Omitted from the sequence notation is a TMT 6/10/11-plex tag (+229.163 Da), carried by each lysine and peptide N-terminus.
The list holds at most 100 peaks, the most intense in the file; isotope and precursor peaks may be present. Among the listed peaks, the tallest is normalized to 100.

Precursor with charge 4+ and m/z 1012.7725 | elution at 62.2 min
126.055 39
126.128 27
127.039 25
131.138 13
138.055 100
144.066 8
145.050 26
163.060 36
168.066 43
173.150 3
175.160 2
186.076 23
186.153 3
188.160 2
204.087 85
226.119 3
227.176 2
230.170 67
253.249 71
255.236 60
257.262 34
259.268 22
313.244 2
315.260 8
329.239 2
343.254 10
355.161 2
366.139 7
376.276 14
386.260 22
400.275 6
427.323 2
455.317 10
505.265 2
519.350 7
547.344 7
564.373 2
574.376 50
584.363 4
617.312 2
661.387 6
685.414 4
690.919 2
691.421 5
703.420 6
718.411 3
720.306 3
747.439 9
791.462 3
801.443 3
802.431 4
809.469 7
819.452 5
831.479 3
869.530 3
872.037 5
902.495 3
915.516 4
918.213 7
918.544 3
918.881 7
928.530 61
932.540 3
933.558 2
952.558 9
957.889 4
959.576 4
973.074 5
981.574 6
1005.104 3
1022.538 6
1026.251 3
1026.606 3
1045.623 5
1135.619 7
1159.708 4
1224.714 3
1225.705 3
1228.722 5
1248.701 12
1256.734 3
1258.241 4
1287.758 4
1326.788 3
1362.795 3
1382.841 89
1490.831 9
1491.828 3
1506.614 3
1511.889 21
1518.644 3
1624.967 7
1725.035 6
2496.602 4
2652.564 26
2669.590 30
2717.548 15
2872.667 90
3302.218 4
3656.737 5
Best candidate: IGFN[+1378.4757]GTLLIEPKPQEPTK
Certainty: strong
Mods: an N-glycan of composition HexNAc2Hex6 on N4 | Calculated monoisotopic mass: 4047.0529 Da | Error: +2.0 ppm | Matched intensity: 61% | Bonds covered: 15 of 17 | Species: Pisum sativum | Measured neutral mass: 4047.061 Da | Stretches of unproven order: P11-K12, P16-T17
Assignments: 126.128 [tag reporter], 131.138 [tag reporter], 138.055 [HexNAc fragment oxonium], 144.066 [HexNAc fragment oxonium], 168.066 [HexNAc-2H2O oxonium], 186.076 [HexNAc-H2O oxonium], 204.087 [HexNAc oxonium], 226.119 [int(PQ)], 227.176 [int(LL)], 230.170 [tag ion], 315.260 [a1], 343.254 [b1], 355.161 [int(PQE)], 366.139 [HexHexNAc oxonium], 376.276 [y1], 400.275 [b2], 427.323 [int(PK-CO)], 455.317 [int(PK)], 519.350 [a3], 547.344 [b3], 574.376 [y3], 584.363 [int(EPK)], 661.387 [b4], 685.414 [y4-H2O], 703.420 [y4], 718.411 [b5], 747.439 [y9-H2O++], 791.462 [a6], 801.443 [b6-H2O], 802.431 [b6-NH3], 809.469 [int(PKPQE)], 819.452 [b6], 831.479 [y5], 869.530 [y11++], 915.516 [b7-NH3], 928.530 [y6], 932.540 [b7], 1005.104 [y14++], 1045.623 [b8], 1287.758 [b10], 1382.841 [y8], 1511.889 [y9], 1624.967 [y10], 1725.035 [b12-NH3], 2669.590 [Y0], 2872.667 [Y1]

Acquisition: The biological material was derived from Lathyrus oleraceus subsp. oleraceus. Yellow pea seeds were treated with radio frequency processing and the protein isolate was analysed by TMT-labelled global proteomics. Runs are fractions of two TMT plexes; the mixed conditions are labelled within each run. Conditions of this sample: material: seed protein isolate. Cleaved with trypsin. Recorded on Q Exactive.